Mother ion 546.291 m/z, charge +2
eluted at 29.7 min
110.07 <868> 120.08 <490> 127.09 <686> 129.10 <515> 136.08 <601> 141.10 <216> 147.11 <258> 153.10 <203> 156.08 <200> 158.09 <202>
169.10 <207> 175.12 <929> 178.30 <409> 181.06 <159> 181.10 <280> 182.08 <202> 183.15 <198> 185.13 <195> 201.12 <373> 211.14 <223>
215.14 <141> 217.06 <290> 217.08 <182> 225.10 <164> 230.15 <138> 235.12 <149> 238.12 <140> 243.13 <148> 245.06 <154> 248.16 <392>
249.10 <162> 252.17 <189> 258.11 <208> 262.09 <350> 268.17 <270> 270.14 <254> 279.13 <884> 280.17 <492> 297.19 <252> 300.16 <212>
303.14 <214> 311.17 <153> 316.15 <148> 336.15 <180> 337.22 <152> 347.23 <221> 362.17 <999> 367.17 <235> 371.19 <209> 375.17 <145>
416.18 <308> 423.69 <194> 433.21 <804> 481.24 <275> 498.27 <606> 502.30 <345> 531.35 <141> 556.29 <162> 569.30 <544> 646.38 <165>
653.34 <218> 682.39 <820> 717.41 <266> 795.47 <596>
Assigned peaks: {"147.11": "y1", "248.16": "y2", "347.23": "y3", "531.35": "y5", "646.38": "y6", "717.41": "y7", "262.09": "b2", "375.17": "b3", "129.10": "y1-H2O", "230.15": "y2-H2O", "245.06": "b2-NH3", "311.17": "b3-CH4SO"}
Rank 1: M[+15.9949]NLADALVTK (90%)
Modified residues: oxidation on M1
Share of listed intensity explained: 14%
Backbone bonds with an ion: 7 of 9
Protein: cAMP-dependent protein kinase type II regulatory subunit (O3P69_009144, A0AAW0T980)
Measured neutral mass: 1090.567 Da
Residues the ladder does not order: M1-N2, A6-L7

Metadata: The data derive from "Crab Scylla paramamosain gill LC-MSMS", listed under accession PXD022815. Organism: Scylla paramamosain. Digested with trypsin. Fragmentation was carried out by HCD, with Orbitrap Fusion Lumos as the instrument.